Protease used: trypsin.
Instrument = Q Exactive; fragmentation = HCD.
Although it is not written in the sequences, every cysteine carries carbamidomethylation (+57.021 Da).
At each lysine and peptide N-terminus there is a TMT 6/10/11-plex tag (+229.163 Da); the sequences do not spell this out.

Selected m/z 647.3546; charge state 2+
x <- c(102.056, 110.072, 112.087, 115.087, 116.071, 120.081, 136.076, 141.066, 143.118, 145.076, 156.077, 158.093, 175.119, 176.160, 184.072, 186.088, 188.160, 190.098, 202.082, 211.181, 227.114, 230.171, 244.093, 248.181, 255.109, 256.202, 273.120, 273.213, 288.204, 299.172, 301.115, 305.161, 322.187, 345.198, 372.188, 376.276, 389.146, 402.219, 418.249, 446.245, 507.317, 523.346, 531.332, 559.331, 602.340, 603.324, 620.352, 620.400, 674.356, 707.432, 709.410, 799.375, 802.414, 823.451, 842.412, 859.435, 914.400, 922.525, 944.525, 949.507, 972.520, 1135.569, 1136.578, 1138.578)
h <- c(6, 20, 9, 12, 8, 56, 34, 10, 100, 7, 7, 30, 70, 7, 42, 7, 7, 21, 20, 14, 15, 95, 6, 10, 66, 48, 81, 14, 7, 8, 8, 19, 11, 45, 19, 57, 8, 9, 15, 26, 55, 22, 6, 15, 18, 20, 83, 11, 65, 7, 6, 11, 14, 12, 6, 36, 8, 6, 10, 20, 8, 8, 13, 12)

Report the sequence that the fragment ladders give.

The precursor at m/z 647.3546 with charge 2+ has a neutral mass of 1292.695 Da.

Reading the y ions from the C-terminus, with water plus a proton (19.018) as the start:
y1 175.119: +156.101 = R
y2 322.187: +147.068 = F
y(n) 620.352: +298.165 = a gap, left open
y(n) 949.507: +329.155 = a gap, left open
From the final y ion to the whole peptide (MH+): 344.19 = D with the terminal +229.16

b series, read from the N-terminus, starting from a proton (1.007):
b1 345.198: +344.191 = D with the terminal +229.16
b2 446.245: +101.047 = T
b3 559.331: +113.086 = L/I
b4 674.356: +115.025 = D
b5 802.414: +128.058 = Q
b6 859.435: +57.021 = G
b7 972.520: +113.085 = L/I
Last b ion to whole peptide (MH+, less water): 303.17 = perhaps F + R (order unknown)

So the match is DTIDQGLFR, and its mass works out to 1292.693 Da. Caveat: nothing in these steps tells L from I.

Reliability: 99%
Annotated peaks:
m/z 175.12: y1
m/z 322.19: y2
m/z 620.35: y5
m/z 949.51: y8
m/z 345.20: b1
m/z 446.25: b2
m/z 559.33: b3
m/z 674.36: b4
m/z 802.41: b5
m/z 859.44: b6
m/z 972.52: b7
m/z 158.09: y1-NH3
m/z 305.16: y2-NH3
m/z 603.32: y5-NH3
m/z 842.41: b6-NH3
m/z 418.25: a2
m/z 531.33: a3
m/z 944.53: a7
m/z 299.17: internal QGL
m/z 301.12: internal DQG
m/z 112.09: imm. R-NH3
m/z 120.08: imm. F
m/z 230.17: whole tag